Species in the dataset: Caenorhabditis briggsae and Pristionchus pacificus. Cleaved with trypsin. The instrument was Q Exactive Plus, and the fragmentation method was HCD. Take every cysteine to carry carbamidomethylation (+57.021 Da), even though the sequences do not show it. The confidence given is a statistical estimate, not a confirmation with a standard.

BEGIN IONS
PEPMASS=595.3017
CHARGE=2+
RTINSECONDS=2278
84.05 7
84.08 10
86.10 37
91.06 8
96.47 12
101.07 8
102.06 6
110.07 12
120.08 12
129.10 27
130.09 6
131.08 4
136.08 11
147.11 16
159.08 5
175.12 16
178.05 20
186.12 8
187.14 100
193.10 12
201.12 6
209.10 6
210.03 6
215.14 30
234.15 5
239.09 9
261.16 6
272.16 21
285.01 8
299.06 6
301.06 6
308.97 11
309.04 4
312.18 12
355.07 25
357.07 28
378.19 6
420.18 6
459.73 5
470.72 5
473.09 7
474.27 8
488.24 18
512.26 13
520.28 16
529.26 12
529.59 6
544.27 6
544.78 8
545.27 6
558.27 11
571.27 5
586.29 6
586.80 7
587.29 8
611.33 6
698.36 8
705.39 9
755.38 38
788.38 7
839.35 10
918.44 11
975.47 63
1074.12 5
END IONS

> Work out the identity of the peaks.
  175.12 y1 +R
  312.18 y2 +H
  512.26 y4 +AE
  611.33 y5 +V
  698.36 y6 +S
  755.38 y7 +G
  378.19 y7^2+
  918.44 y8 +Y
  459.73 y8^2+
  975.47 y9 +G
  488.24 y9^2+
  544.78 y10^2+ +L
  215.14 b2 +TL
  272.16 b3 +G
  187.14 a2
  586.29 p-18^2+
  84.05 Imm-E-18
  86.10 Imm-L/I
  102.06 Imm-E
  110.07 Imm-H
  136.08 Imm-Y
  586.80 p-18^2+ isotope

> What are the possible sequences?
1) TLGYGSVAEHR (0.99)

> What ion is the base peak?
Ion a2 is the peak at m/z 187.14: the first 2 residues (TL), charge 1+, minus CO.